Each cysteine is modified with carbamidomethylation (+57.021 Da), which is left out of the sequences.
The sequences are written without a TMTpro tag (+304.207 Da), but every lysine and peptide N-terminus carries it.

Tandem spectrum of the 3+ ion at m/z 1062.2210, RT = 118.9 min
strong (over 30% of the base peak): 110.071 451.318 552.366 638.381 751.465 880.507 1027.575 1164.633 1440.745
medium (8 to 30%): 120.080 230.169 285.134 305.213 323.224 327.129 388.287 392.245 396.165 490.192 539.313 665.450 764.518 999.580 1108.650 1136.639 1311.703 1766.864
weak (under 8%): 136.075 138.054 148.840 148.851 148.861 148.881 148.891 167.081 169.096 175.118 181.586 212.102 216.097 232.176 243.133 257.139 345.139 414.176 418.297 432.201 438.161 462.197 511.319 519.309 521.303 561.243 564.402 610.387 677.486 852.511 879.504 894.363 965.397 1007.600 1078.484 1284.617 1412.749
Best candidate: SFVLEFHFEPNDYFTNEVLTK
Posterior probability: 0.99
Modified residues: only the fixed ones
Formula: C138[13C]14H220N28[15N]4O42
Monoisotopic mass: 3183.6414 Da
Mass error: -0.1 ppm
Bond coverage: 16 of 20
Measured neutral mass: 3183.641 Da
Residues the ladder does not order: P10-D12, Y13-F14, N16-E17
Annotated peaks: 451.318 y1, 552.366 y2, 665.450 y3, 764.518 y4, 1007.600 y6, 1108.650 y7, 392.245 b1, 539.313 b2, 638.381 b3, 751.465 b4, 880.507 b5, 1027.575 b6, 1164.633 b7, 1311.703 b8, 1440.745 b9, 1766.864 b12, 521.303 b2-H2O, 511.319 a2, 610.387 a3, 852.511 a5, 999.580 a6, 1136.639 a7, 1412.749 a9, 212.102 PN internal, 216.097 TN internal, 243.133 LE internal, 257.139 FH-CO internal, 285.134 FH internal, 327.129 PND internal, 345.139 TNE internal, 396.165 EFH-H2O internal, 414.176 EFH internal, 432.201 FHF internal, 490.192 PNDY internal, 561.243 EFHF internal, 110.071 H immonium, 120.080 F immonium, 136.075 Y immonium, 305.213 whole tag

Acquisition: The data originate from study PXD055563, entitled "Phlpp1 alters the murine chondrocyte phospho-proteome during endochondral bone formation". Sample: Mus musculus. The sample: material: chondrocytes; extract: total protein (unenriched); fraction: 11. Protease used: trypsin. Instrument for these spectra: Orbitrap Fusion Lumos.